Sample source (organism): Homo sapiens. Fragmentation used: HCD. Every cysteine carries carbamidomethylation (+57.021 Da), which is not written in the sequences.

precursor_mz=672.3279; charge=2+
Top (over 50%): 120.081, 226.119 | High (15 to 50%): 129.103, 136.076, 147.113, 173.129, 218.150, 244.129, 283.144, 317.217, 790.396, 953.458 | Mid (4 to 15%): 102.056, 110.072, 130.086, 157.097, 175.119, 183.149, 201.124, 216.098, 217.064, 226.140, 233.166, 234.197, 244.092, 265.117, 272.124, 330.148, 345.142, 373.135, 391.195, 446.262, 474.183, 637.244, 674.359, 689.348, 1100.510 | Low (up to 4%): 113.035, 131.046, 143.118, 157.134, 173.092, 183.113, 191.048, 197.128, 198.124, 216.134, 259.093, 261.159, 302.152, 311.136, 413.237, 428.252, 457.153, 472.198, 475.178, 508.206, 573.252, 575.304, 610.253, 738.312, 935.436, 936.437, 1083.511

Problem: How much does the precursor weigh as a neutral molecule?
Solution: The expression (m/z − 1.00728) × 2 evaluates to 1342.641 Da.

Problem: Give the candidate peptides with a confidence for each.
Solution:
- (+43.01)-SLFYTNEEVAK | 99%

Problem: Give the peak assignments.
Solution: 102.056: imm. E, 120.081: imm. F, 129.103: y1-H2O, 130.086: y1-NH3, 131.046: b1, 136.076: imm. Y, 147.113: y1, 201.124: y2-NH3, 216.098: internal-TN, 216.134: a2, 218.150: y2, 226.119: b2-H2O, 233.166: internal-LF-CO, 244.092: internal-NE, 244.129: b2, 259.093: internal-EE, 261.159: internal-LF, 265.117: internal-YT, 317.217: y3, 345.142: internal-TNE, 373.135: internal-NEE, 391.195: b3, 428.252: y4-H2O, 446.262: y4, 474.183: internal-TNEE, 508.206: internal-YTNE, 575.304: y5, 689.348: y6, 790.396: y7, 936.437: y8-NH3, 953.458: y8, 1083.511: y9-NH3

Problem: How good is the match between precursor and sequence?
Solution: Theory gives m/z 672.3275; the error is then +0.6 ppm.

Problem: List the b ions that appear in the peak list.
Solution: b1, b2 and b3.